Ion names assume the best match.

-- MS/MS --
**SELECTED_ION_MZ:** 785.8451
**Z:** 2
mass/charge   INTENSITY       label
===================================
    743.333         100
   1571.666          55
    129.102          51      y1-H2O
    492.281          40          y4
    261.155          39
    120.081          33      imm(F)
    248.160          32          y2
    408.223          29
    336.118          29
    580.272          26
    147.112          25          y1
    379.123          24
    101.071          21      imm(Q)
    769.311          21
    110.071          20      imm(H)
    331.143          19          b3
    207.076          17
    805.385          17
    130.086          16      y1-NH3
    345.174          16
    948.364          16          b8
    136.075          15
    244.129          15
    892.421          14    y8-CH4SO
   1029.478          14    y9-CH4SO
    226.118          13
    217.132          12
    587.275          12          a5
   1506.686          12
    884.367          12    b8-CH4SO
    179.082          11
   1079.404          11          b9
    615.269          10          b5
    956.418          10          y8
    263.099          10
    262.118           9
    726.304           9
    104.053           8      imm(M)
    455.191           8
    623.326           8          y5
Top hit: MAQFHGM(+15.99)EMPFTK, secure, 99%
Mods: oxidation on M7
Chemical formula: C69H103N17O19S3
Calculated monoisotopic mass: 1569.6778 Da
Mass error: -1.4 ppm
Intensity explained: 43%
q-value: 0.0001
Protein match: Choline/ethanolamine kinase (CHKB, Q9Y259)
Position in protein: 171-183
Observed mass: 1569.676 Da

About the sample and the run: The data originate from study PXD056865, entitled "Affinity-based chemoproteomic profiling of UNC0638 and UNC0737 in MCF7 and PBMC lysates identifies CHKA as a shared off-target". Organism: Homo sapiens. Conditions of this sample: strain: peripheral blood mononuclear cells; material: whole cell lysate; extract: affinity pull-down on immobilised UNC0965 (biotinylated UNC0638). The digestion used trypsin. The instrument was Q Exactive. Multiply charged fragments may be listed at their singly charged m/z, since the data were charge-deconvoluted.